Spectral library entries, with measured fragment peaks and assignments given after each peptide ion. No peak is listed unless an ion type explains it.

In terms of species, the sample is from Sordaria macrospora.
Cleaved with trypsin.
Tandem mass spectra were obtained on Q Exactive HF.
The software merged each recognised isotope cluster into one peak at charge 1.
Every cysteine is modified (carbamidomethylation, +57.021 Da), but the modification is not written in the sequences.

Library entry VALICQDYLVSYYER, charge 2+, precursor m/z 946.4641
284.1974 : 100 <b3>
171.1132 : 96 <b2>
717.3193 : 65 <y5>
175.1194 : 45 <y1>
1495.6404 : 38 <y11>
816.3849 : 36 <y6>
929.4670 : 30 <y7>
136.0760 : 28 <immonium Y>
143.1177 : 27 <a2>
1207.5698 : 19 <y9>
289.0967 : 18 <int CQ>
1092.5358 : 18 <y8>
404.1249 : 14 <int CQD>
630.2836 : 10 <y4>
185.1282 : 9 <int AL>
133.0433 : 9 <immonium C(cam)>
467.2263 : 9 <y3>
274.1216 : 8 <int IC>
1335.6007 : 8 <y10>
304.1622 : 6 <y2>
369.2846 : 6 <a4>
397.2809 : 5 <b4>
Est. probability: 99%

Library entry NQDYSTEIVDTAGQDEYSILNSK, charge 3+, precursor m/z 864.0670
348.1881 : 100 <y3>
461.2716 : 85 <y4>
234.1448 : 59 <y2>
1068.5090 : 58 <y9>
661.3870 : 49 <y6>
226.0822 : 42 <b2-NH3>
1253.5953 : 41 <y11>
243.1085 : 40 <b2>
358.1344 : 38 <b3>
838.3204 : 22 <b7>
574.3569 : 20 <y5>
824.4460 : 19 <y7>
228.1342 : 17 <int LN>
301.1154 : 16 <int GQD>
202.0822 : 14 <int NS>
215.1034 : 14 <int VD>
953.4888 : 12 <y8>
Est. probability: 99%